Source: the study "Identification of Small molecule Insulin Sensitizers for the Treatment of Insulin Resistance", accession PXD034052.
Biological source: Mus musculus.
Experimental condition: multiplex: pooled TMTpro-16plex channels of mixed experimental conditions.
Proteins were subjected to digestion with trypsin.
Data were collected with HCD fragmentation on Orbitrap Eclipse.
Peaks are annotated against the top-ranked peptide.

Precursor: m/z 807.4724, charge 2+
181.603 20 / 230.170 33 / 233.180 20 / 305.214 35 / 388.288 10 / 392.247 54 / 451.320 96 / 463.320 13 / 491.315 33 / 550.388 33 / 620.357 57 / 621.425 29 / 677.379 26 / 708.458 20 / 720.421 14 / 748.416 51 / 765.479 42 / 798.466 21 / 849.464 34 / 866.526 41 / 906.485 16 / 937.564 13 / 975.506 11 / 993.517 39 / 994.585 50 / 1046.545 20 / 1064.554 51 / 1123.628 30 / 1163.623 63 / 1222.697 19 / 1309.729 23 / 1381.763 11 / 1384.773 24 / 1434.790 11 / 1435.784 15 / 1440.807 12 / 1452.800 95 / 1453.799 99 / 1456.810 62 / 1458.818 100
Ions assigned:
  451.320 y1+
  550.388 y2+
  621.425 y3+
  708.458 y4+
  765.479 y5+
  866.526 y6+
  937.564 y7+
  994.585 y8+
  1123.628 y9+
  1222.697 y10+
  392.247 b1+
  491.315 b2+
  620.357 b3+
  677.379 b4+
  748.416 b5+
  849.464 b6+
  906.485 b7+
  993.517 b8+
  1064.554 b9+
  1163.623 b10+
  975.506 b8-H2O+
  1046.545 b9-H2O+
  463.320 a2+
  720.421 a5+
  798.466 parent-H2O++
  305.214 intact tag
Peptide candidates: {"[TMTpro]-SVEGATGSAVK[TMTpro]": "very strong, 99%"}
Chemical formula: C57[13C]14H122N14[15N]4O23 | Theoretical neutral mass: 1612.9281 Da | Share of listed intensity explained: 63% | Residues whose order the peaks leave open: none